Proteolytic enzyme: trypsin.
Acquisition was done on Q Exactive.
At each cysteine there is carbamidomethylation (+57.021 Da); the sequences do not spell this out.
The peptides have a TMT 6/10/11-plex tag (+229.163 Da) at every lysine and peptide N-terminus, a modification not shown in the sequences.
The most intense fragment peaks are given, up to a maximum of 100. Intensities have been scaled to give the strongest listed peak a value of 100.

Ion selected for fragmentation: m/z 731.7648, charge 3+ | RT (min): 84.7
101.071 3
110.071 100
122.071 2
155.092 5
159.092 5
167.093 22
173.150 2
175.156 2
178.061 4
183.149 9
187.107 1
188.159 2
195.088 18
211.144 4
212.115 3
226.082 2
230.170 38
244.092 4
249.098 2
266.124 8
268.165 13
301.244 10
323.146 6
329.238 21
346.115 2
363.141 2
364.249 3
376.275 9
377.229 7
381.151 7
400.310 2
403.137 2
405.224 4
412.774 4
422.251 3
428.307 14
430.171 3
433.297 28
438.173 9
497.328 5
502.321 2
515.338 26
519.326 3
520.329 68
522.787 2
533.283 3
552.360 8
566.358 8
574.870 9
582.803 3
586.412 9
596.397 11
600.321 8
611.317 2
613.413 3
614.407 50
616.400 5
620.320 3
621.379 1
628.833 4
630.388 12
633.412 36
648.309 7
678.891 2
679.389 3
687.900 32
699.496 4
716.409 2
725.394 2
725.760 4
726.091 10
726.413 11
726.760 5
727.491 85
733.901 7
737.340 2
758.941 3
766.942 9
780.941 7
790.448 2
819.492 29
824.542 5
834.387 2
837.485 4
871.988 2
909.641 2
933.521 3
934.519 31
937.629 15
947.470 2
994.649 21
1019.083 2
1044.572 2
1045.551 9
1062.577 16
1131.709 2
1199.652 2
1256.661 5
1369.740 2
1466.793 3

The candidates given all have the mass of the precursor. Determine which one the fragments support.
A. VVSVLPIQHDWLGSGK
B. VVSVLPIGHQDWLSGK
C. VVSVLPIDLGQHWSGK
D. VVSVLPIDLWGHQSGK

Option B.

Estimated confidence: high, 99%
Fragment ions: 101.071 is imm. Q, 110.071 is imm. H, 159.092 is imm. W, 167.093 is int(GH-CO), 183.149 is int(LP-CO), 187.107 is int(VS), 195.088 is int(GH), 211.144 is int(LP), 230.170 is tag ion, 244.092 is int(QD), 266.124 is int(HQ), 268.165 is int(PIG), 301.244 is a1+, 323.146 is int(GHQ), 329.238 is b1+, 376.275 is y1+, 381.151 is int(HQD), 400.310 is a2+, 405.224 is int(PIGH), 428.307 is b2+, 430.171 is int(QDW), 433.297 is y2+, 438.173 is int(GHQD), 497.328 is b3-H2O+, 502.321 is y3-H2O+, 515.338 is b3+, 520.329 is y3+, 522.787 is y7-H2O++, 533.283 is int(PIGHQ), 566.358 is b9++, 586.412 is a4+, 596.397 is b4-H2O+, 600.321 is y8++, 614.407 is b4+, 620.320 is y9-NH3++, 621.379 is b10-H2O++, 628.833 is y9++, 630.388 is b10++, 633.412 is y4+, 648.309 is int(PIGHQD), 678.891 is b11-H2O++, 679.389 is b11-NH3++, 687.900 is b11++, 699.496 is a5+, 725.394 is y11-NH3++, 725.760 is prec-H2O+++, 726.091 is prec-NH3+++, 727.491 is b5+, 733.901 is y11++, 780.941 is b12++, 790.448 is y12++, 819.492 is y5+, 824.542 is b6+, 837.485 is b13++, 871.988 is b14-H2O++, 934.519 is y6+, 937.629 is b7+, 994.649 is b8+, 1044.572 is y7-H2O+, 1045.551 is y7-NH3+, 1062.577 is y7+, 1131.709 is b9+, 1256.661 is y9+, 1369.740 is y10+, 1466.793 is y11+